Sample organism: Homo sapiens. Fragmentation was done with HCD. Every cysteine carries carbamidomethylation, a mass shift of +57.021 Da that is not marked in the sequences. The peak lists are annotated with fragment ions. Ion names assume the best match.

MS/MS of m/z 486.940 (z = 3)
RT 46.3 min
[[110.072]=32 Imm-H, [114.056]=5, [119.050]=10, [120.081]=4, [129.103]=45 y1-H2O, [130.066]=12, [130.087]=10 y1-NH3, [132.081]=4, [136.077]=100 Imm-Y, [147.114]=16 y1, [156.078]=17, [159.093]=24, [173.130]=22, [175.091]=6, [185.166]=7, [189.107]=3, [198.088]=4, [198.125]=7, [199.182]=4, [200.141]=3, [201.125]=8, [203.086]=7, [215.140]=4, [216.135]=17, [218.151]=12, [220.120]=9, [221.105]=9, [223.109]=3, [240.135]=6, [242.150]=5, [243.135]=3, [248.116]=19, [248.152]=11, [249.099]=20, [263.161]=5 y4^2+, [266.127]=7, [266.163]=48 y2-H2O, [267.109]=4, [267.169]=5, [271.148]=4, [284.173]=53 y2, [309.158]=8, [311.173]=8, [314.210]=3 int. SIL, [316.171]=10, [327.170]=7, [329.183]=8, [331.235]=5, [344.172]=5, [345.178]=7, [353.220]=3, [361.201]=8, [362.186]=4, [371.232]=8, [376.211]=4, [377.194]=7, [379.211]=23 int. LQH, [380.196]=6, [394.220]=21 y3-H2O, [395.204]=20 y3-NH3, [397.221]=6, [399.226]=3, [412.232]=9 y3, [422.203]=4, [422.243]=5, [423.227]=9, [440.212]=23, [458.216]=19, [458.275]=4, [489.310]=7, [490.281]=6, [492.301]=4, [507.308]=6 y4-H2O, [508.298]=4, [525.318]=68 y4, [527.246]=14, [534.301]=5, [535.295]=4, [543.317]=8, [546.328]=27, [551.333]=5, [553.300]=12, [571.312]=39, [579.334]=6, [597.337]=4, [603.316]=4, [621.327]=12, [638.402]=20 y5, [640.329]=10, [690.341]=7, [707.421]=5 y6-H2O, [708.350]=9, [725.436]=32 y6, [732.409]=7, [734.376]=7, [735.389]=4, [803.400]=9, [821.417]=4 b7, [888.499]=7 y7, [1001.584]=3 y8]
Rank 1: TARELYSILQHK
Est. probability: 90%
Other candidates: none found
Mods: none
Chemical formula: C65H107N19O19
Theoretical neutral mass: 1457.7991 Da
Organism: Homo sapiens
Neutral mass: 1457.798 Da
Stretches of unproven order: T1-E4